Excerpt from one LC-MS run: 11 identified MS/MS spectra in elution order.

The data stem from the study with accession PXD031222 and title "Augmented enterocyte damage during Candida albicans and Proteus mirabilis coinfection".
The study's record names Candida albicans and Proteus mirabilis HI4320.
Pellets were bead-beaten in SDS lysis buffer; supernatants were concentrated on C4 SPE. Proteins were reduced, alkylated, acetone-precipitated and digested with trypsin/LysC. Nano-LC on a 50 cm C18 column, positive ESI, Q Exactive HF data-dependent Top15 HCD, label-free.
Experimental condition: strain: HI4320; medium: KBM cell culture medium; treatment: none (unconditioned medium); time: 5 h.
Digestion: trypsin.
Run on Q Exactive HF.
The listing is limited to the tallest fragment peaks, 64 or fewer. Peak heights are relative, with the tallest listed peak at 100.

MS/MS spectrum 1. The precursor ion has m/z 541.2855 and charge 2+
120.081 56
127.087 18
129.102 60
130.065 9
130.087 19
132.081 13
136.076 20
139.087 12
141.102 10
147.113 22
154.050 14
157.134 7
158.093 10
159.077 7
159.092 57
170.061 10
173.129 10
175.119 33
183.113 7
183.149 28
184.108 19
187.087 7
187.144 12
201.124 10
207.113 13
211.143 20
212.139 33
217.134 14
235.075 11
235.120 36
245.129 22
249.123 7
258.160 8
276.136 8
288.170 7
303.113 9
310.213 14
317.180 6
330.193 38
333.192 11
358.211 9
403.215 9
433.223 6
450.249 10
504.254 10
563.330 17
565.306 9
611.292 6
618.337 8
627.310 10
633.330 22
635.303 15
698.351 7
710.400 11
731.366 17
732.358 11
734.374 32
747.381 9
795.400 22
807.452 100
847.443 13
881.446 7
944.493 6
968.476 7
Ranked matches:
* LSFTGSTGVGR: 0.95
Error: +0.1 ppm | Backbone bonds with an ion: 5 of 10 | Source protein: Succinate-semialdehyde dehydrogenase (gabD, B4F284) | Residues the ladder does not order: G5-G10
Fragment assignments:
120.081 56 immonium F
127.087 18 ?
129.102 60 ?
130.065 9 ?
130.087 19 ?
132.081 13 ?
136.076 20 ?
139.087 12 ?
141.102 10 ?
147.113 22 ?
154.050 14 ?
157.134 7 ?
158.093 10 y1-NH3
159.077 7 ?
159.092 57 ?
170.061 10 ?
173.129 10 a2
175.119 33 y1
183.113 7 b2-H2O
183.149 28 ?
184.108 19 ?
187.087 7 ?
187.144 12 ?
201.124 10 b2
207.113 13 ?
211.143 20 ?
212.139 33 ?
217.134 14 ?
235.075 11 ?
235.120 36 ?
245.129 22 ?
249.123 7 ?
258.160 8 ?
276.136 8 ?
288.170 7 ?
303.113 9 ?
310.213 14 ?
317.180 6 ?
330.193 38 ?
333.192 11 ?
358.211 9 ?
403.215 9 ?
433.223 6 ?
450.249 10 ?
504.254 10 ?
563.330 17 ?
565.306 9 ?
611.292 6 ?
618.337 8 ?
627.310 10 ?
633.330 22 y7
635.303 15 ?
698.351 7 ?
710.400 11 ?
731.366 17 ?
732.358 11 ?
734.374 32 y8
747.381 9 ?
795.400 22 ?
807.452 100 ?
847.443 13 ?
881.446 7 y9
944.493 6 ?
968.476 7 y10

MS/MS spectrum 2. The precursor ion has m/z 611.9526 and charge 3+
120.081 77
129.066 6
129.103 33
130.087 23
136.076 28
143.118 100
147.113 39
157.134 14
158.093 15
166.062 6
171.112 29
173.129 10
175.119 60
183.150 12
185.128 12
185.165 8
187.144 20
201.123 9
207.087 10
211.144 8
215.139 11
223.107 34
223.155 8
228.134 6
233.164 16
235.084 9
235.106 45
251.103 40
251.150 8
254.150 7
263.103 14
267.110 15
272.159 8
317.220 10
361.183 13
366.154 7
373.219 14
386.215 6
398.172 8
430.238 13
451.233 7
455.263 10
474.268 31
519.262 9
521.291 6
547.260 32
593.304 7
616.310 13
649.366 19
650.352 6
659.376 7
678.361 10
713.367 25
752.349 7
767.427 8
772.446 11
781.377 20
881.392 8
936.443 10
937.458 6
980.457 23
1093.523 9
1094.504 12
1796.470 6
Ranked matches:
* DFLNHNPTNPHWADR: 0.90
Error: +0.9 ppm | Backbone bonds with an ion: 6 of 14 | Source protein: Transketolase (tktA, B4EUH6) | Residues the ladder does not order: D1-F2, L3-N6, P7-N9, P10-H11, A13-D14
Fragment assignments:
120.081 77 immonium F
129.066 6 ?
129.103 33 ?
130.087 23 ?
136.076 28 ?
143.118 100 ?
147.113 39 ?
157.134 14 ?
158.093 15 y1-NH3
166.062 6 ?
171.112 29 ?
173.129 10 ?
175.119 60 y1
183.150 12 ?
185.128 12 ?
185.165 8 ?
187.144 20 ?
201.123 9 ?
207.087 10 ?
211.144 8 ?
215.139 11 ?
223.107 34 ?
223.155 8 ?
228.134 6 ?
233.164 16 ?
235.084 9 ?
235.106 45 a2
251.103 40 ?
251.150 8 ?
254.150 7 ?
263.103 14 b2
267.110 15 ?
272.159 8 ?
317.220 10 ?
361.183 13 y3
366.154 7 int NHN
373.219 14 ?
386.215 6 ?
398.172 8 ?
430.238 13 ?
451.233 7 ?
455.263 10 ?
474.268 31 ?
519.262 9 ?
521.291 6 ?
547.260 32 y4
593.304 7 ?
616.310 13 ?
649.366 19 ?
650.352 6 ?
659.376 7 ?
678.361 10 ?
713.367 25 ?
752.349 7 ?
767.427 8 ?
772.446 11 ?
781.377 20 y6
881.392 8 ?
936.443 10 ?
937.458 6 ?
980.457 23 ?
1093.523 9 y9
1094.504 12 ?
1796.470 6 ?
Looks chimeric with: SYFIPPPQM(+15.99)K, 2+, precursor 612.31. Ions: 147.113 y1, 251.103 b2, 398.172 b3, 519.262 y4, 616.310 y5, 713.367 y6

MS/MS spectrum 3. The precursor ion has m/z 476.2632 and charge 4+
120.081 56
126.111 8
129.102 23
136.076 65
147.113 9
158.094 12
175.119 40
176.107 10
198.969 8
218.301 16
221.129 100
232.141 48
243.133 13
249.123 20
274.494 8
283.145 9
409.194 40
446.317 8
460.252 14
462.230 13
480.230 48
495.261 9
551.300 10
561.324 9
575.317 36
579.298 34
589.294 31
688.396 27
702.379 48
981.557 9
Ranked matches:
* RHDAVLASGGLHIIGTER: 0.90
Error: +0.3 ppm | Backbone bonds with an ion: 7 of 17 | Source protein: Protein translocase subunit SecA (secA, B4F102) | Residues the ladder does not order: R1-D3, L6-H12, G15-E17
Fragment assignments:
120.081 56 ?
126.111 8 ?
129.102 23 ?
136.076 65 ?
147.113 9 ?
158.094 12 y1-NH3
175.119 40 y1
176.107 10 ?
198.969 8 ?
218.301 16 ?
221.129 100 ?
232.141 48 ?
243.133 13 ?
249.123 20 ?
274.494 8 ?
283.145 9 ?
409.194 40 b3
446.317 8 ?
460.252 14 ?
462.230 13 y4
480.230 48 b4
495.261 9 ?
551.300 10 ?
561.324 9 ?
575.317 36 y5
579.298 34 b5
589.294 31 ?
688.396 27 y6
702.379 48 ?
981.557 9 ?

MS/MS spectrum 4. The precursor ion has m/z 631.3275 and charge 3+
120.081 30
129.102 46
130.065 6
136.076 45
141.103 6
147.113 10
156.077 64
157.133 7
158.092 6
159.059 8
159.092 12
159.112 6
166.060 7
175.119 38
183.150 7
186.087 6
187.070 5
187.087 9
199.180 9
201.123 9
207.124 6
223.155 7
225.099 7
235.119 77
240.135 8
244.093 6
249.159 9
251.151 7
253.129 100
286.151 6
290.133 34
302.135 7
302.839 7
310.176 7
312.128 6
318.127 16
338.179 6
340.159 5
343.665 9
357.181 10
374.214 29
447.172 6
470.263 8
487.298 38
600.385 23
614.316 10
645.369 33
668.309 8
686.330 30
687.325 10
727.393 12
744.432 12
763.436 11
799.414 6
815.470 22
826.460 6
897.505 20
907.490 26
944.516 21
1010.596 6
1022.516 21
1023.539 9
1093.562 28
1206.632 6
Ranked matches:
* KGEFSHLADGSYLIAQR: 0.99
Error: +1.0 ppm | Backbone bonds with an ion: 9 of 16 | Source protein: Aldehyde ferredoxin oxidoreductase (PMI0069, B4EU06) | Residues the ladder does not order: K1-H6, G10-S11, A15-Q16
Fragment assignments:
120.081 30 immonium F
129.102 46 ?
130.065 6 ?
136.076 45 immonium Y
141.103 6 ?
147.113 10 ?
156.077 64 ?
157.133 7 ?
158.092 6 y1-NH3
159.059 8 ?
159.092 12 ?
159.112 6 ?
166.060 7 ?
175.119 38 y1
183.150 7 ?
186.087 6 ?
187.070 5 ?
187.087 9 ?
199.180 9 ?
201.123 9 ?
207.124 6 ?
223.155 7 ?
225.099 7 ?
235.119 77 ?
240.135 8 ?
244.093 6 int ADG
249.159 9 ?
251.151 7 ?
253.129 100 ?
286.151 6 y2-NH3
290.133 34 ?
302.135 7 ?
302.839 7 ?
310.176 7 ?
312.128 6 ?
318.127 16 ?
338.179 6 int SHL
340.159 5 ?
343.665 9 b6^2+
357.181 10 y3-NH3
374.214 29 y3
447.172 6 ?
470.263 8 y4-NH3
487.298 38 y4
600.385 23 y5
614.316 10 ?
645.369 33 ?
668.309 8 b6-H2O
686.330 30 b6
687.325 10 ?
727.393 12 ?
744.432 12 ?
763.436 11 y6
799.414 6 b7
815.470 22 ?
826.460 6 ?
897.505 20 ?
907.490 26 y8
944.516 21 ?
1010.596 6 ?
1022.516 21 y9
1023.539 9 ?
1093.562 28 y10
1206.632 6 y11
Looks chimeric with: MWEAVGVQVSR, 2+, precursor 631.32. Ions: 318.127 b2, 447.172 b3, 645.369 y6, 744.432 y7, 815.470 y8, 944.516 y9

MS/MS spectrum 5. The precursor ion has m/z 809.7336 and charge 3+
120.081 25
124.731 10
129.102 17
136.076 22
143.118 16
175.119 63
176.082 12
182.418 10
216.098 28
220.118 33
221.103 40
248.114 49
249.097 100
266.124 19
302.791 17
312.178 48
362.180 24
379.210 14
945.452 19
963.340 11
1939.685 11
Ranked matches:
* QHLFSIDDEQLRPYFPEHR: 0.90
Error: +0.9 ppm | Backbone bonds with an ion: 5 of 18 | Source protein: oligopeptidase A (prlC, B4F015) | Residues the ladder does not order: Q1-H2, F4-R12, P13-E17
Fragment assignments:
120.081 25 immonium F
124.731 10 ?
129.102 17 ?
136.076 22 immonium Y
143.118 16 ?
175.119 63 y1
176.082 12 ?
182.418 10 ?
216.098 28 ?
220.118 33 ?
221.103 40 ?
248.114 49 b2-H2O
249.097 100 b2-NH3
266.124 19 b2
302.791 17 ?
312.178 48 y2
362.180 24 b3-NH3
379.210 14 b3
945.452 19 y7
963.340 11 ?
1939.685 11 ?

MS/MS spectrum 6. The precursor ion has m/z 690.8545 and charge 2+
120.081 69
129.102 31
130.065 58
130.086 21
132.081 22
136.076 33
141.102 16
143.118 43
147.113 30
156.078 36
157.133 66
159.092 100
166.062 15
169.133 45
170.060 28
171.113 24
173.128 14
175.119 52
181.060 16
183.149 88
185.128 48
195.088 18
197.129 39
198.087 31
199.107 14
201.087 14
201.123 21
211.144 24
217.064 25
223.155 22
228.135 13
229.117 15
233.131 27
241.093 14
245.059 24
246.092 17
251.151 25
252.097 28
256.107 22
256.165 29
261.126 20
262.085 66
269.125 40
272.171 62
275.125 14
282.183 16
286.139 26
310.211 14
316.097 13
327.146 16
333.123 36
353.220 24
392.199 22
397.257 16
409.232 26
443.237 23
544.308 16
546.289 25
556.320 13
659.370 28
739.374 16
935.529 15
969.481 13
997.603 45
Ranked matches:
* M(+15.99)NAPVISFINMK: 0.90
Error: +0.2 ppm | Backbone bonds with an ion: 5 of 11 | Source protein: Phage replication protein (EP0005, B4EV48) | Residues the ladder does not order: M1-N2, P4-I6, S7-I9, N10-M11
Fragment assignments:
120.081 69 immonium F
129.102 31 y1-H2O
130.065 58 ?
130.086 21 y1-NH3
132.081 22 ?
136.076 33 ?
141.102 16 ?
143.118 43 ?
147.113 30 y1
156.078 36 ?
157.133 66 ?
159.092 100 ?
166.062 15 ?
169.133 45 ?
170.060 28 ?
171.113 24 ?
173.128 14 ?
175.119 52 ?
181.060 16 ?
183.149 88 ?
185.128 48 ?
195.088 18 ?
197.129 39 ?
198.087 31 b2-CH4SO
199.107 14 ?
201.087 14 ?
201.123 21 ?
211.144 24 ?
217.064 25 ?
223.155 22 ?
228.135 13 ?
229.117 15 ?
233.131 27 ?
241.093 14 ?
245.059 24 b2-NH3
246.092 17 ?
251.151 25 ?
252.097 28 ?
256.107 22 ?
256.165 29 ?
261.126 20 y2-NH3
262.085 66 b2
269.125 40 b3-CH4SO
272.171 62 ?
275.125 14 ?
282.183 16 ?
286.139 26 ?
310.211 14 ?
316.097 13 b3-NH3
327.146 16 ?
333.123 36 b3
353.220 24 ?
392.199 22 y3
397.257 16 ?
409.232 26 ?
443.237 23 ?
544.308 16 ?
546.289 25 ?
556.320 13 ?
659.370 28 ?
739.374 16 y6
935.529 15 ?
969.481 13 ?
997.603 45 ?

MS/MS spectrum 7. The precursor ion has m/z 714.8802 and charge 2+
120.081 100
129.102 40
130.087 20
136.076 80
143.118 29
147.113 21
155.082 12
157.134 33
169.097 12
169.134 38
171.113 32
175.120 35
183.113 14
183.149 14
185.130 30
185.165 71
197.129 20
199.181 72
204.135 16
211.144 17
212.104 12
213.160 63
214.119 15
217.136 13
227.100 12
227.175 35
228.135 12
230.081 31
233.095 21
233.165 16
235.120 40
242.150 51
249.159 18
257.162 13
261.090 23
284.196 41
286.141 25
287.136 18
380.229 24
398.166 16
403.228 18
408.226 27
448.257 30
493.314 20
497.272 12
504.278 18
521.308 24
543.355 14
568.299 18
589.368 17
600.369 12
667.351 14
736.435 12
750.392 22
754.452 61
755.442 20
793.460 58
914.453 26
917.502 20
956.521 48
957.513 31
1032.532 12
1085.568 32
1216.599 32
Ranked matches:
* VLMEYGFTTIVR: 0.99
Error: -1.7 ppm | Backbone bonds with an ion: 7 of 11 | Source protein: Dual-specificity RNA methyltransferase RlmN (rlmN, B4EZT6) | Residues the ladder does not order: V1-L2, T8-V11
Fragment assignments:
120.081 100 immonium F
129.102 40 ?
130.087 20 ?
136.076 80 immonium Y
143.118 29 ?
147.113 21 ?
155.082 12 ?
157.134 33 ?
169.097 12 ?
169.134 38 ?
171.113 32 ?
175.120 35 y1
183.113 14 ?
183.149 14 ?
185.130 30 ?
185.165 71 a2
197.129 20 ?
199.181 72 ?
204.135 16 ?
211.144 17 ?
212.104 12 ?
213.160 63 b2
214.119 15 ?
217.136 13 ?
227.100 12 ?
227.175 35 ?
228.135 12 ?
230.081 31 ?
233.095 21 ?
233.165 16 ?
235.120 40 ?
242.150 51 ?
249.159 18 ?
257.162 13 y2-NH3
261.090 23 ?
284.196 41 ?
286.141 25 ?
287.136 18 ?
380.229 24 ?
398.166 16 ?
403.228 18 ?
408.226 27 ?
448.257 30 ?
493.314 20 ?
497.272 12 ?
504.278 18 ?
521.308 24 ?
543.355 14 ?
568.299 18 ?
589.368 17 y5
600.369 12 ?
667.351 14 ?
736.435 12 y6
750.392 22 ?
754.452 61 ?
755.442 20 ?
793.460 58 y7
914.453 26 ?
917.502 20 ?
956.521 48 y8
957.513 31 ?
1032.532 12 ?
1085.568 32 y9
1216.599 32 y10
Looks chimeric with: LLGLDYPGGPVLSK, 2+, precursor 714.91. Ions: 147.113 y1, 227.175 b2, 284.196 b3, 600.369 y6, 754.452 y8, 1032.532 y10

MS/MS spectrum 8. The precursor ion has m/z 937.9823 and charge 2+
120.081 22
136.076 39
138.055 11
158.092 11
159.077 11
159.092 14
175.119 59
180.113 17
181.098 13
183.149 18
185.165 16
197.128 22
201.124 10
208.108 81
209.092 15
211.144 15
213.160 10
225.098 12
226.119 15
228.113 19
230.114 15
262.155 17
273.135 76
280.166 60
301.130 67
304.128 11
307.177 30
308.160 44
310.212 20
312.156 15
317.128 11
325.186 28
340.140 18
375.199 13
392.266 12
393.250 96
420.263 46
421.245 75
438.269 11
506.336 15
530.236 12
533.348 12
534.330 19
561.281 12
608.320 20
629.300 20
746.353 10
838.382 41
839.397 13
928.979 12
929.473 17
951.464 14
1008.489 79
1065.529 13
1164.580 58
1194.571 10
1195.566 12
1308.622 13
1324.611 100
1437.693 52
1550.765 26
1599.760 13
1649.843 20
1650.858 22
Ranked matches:
* QPVLIC(+57.02)GVGLGGYWAER: 0.99
Error: -0.4 ppm | Backbone bonds with an ion: 11 of 16 | Source protein: UPF0227 protein PMI0874 (PMI0874, B4EVE8) | Residues the ladder does not order: Q1-P2, G7-V8, G11-Y13, A15-E16
Fragment assignments:
120.081 22 ?
136.076 39 immonium Y
138.055 11 ?
158.092 11 y1-NH3
159.077 11 ?
159.092 14 immonium W
175.119 59 y1
180.113 17 ?
181.098 13 ?
183.149 18 ?
185.165 16 int VL-CO
197.128 22 int PV
201.124 10 ?
208.108 81 b2-H2O
209.092 15 b2-NH3
211.144 15 ?
213.160 10 int VL
225.098 12 ?
226.119 15 b2
228.113 19 ?
230.114 15 ?
262.155 17 ?
273.135 76 ?
280.166 60 ?
301.130 67 ?
304.128 11 ?
307.177 30 b3-H2O
308.160 44 b3-NH3
310.212 20 int PVL
312.156 15 ?
317.128 11 int C(+57.02)GV
325.186 28 b3
340.140 18 ?
375.199 13 y3
392.266 12 ?
393.250 96 ?
420.263 46 b4-H2O
421.245 75 b4-NH3
438.269 11 b4
506.336 15 ?
530.236 12 ?
533.348 12 b5-H2O
534.330 19 b5-NH3
561.281 12 y4
608.320 20 ?
629.300 20 ?
746.353 10 ?
838.382 41 y7
839.397 13 ?
928.979 12 precursor-H2O^2+
929.473 17 precursor-NH3^2+
951.464 14 y8
1008.489 79 y9
1065.529 13 ?
1164.580 58 y11
1194.571 10 ?
1195.566 12 ?
1308.622 13 ?
1324.611 100 y12
1437.693 52 y13
1550.765 26 y14
1599.760 13 ?
1649.843 20 y15
1650.858 22 y15 isotope

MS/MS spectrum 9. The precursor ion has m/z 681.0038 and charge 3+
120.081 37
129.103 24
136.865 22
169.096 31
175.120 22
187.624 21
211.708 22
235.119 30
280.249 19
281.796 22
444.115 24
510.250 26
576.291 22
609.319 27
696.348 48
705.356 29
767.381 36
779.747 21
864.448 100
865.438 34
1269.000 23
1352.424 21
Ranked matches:
* NNPHLDIEMLPASVMFGR: 0.90
Error: -1.2 ppm | Backbone bonds with an ion: 7 of 17 | Source protein: Glycerol-3-phosphate acyltransferase (plsB, B4EYR5) | Residues the ladder does not order: N1-L5, D6-L10, M15-G17
Fragment assignments:
120.081 37 immonium F
129.103 24 ?
136.865 22 ?
169.096 31 int PA
175.120 22 y1
187.624 21 ?
211.708 22 ?
235.119 30 int PH
280.249 19 ?
281.796 22 ?
444.115 24 ?
510.250 26 y4
576.291 22 b5
609.319 27 y5
696.348 48 y6
705.356 29 int PHLDIE
767.381 36 y7
779.747 21 ?
864.448 100 y8
865.438 34 ?
1269.000 23 ?
1352.424 21 ?

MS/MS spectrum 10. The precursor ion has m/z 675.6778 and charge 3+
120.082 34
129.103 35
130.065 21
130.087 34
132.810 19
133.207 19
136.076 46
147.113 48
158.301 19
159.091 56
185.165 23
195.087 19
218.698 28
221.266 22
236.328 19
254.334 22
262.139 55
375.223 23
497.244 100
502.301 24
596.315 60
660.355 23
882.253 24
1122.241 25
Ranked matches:
* QRPDVHDFAWLADVLDK: 0.90
Error: -0.0 ppm | Backbone bonds with an ion: 6 of 16 | Source protein: Porphyrin biosynthesis protein (hemY, B4F1X0) | Residues the ladder does not order: Q1-D4, H6-L11, A12-V14
Fragment assignments:
120.082 34 immonium F
129.103 35 y1-H2O
130.065 21 ?
130.087 34 y1-NH3
132.810 19 ?
133.207 19 ?
136.076 46 ?
147.113 48 y1
158.301 19 ?
159.091 56 immonium W
185.165 23 ?
195.087 19 ?
218.698 28 ?
221.266 22 ?
236.328 19 ?
254.334 22 ?
262.139 55 y2
375.223 23 y3
497.244 100 b4
502.301 24 ?
596.315 60 b5
660.355 23 y6
882.253 24 ?
1122.241 25 ?

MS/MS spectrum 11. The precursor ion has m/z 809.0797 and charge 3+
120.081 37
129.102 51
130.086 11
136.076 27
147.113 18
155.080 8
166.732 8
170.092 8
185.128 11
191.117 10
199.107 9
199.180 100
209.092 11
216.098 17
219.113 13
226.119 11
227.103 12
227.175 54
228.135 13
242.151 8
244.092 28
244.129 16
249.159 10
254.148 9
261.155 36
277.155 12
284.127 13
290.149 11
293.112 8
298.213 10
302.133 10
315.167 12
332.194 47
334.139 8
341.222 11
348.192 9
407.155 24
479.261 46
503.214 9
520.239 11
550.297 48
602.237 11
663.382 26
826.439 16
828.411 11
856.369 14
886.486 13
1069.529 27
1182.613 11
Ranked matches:
* LIAETANDSSQLLNEYIAFANK: 0.99
Error: +0.0 ppm | Backbone bonds with an ion: 12 of 21 | Source protein: ECA polysaccharide chain length modulation protein (wzzE, B4F1V8) | Residues the ladder does not order: E4-D8, S9-L12, N14-E15
Fragment assignments:
120.081 37 immonium F
129.102 51 y1-H2O
130.086 11 y1-NH3
136.076 27 immonium Y
147.113 18 y1
155.080 8 ?
166.732 8 ?
170.092 8 ?
185.128 11 int IA
191.117 10 int AF-CO
199.107 9 ?
199.180 100 a2
209.092 11 ?
216.098 17 int SQ
219.113 13 int AF
226.119 11 ?
227.103 12 ?
227.175 54 b2
228.135 13 int LN
242.151 8 int QL
244.092 28 int NE
244.129 16 y2-NH3
249.159 10 int YI-CO
254.148 9 ?
261.155 36 y2
277.155 12 int YI
284.127 13 ?
290.149 11 int AFA
293.112 8 int EY
298.213 10 b3
302.133 10 int AET
315.167 12 y3-NH3
332.194 47 y3
334.139 8 ?
341.222 11 ?
348.192 9 int YIA
407.155 24 int NEY
479.261 46 y4
503.214 9 ?
520.239 11 int LNEY
550.297 48 y5
602.237 11 ?
663.382 26 y6
826.439 16 y7
828.411 11 b8
856.369 14 ?
886.486 13 ?
1069.529 27 y9
1182.613 11 y10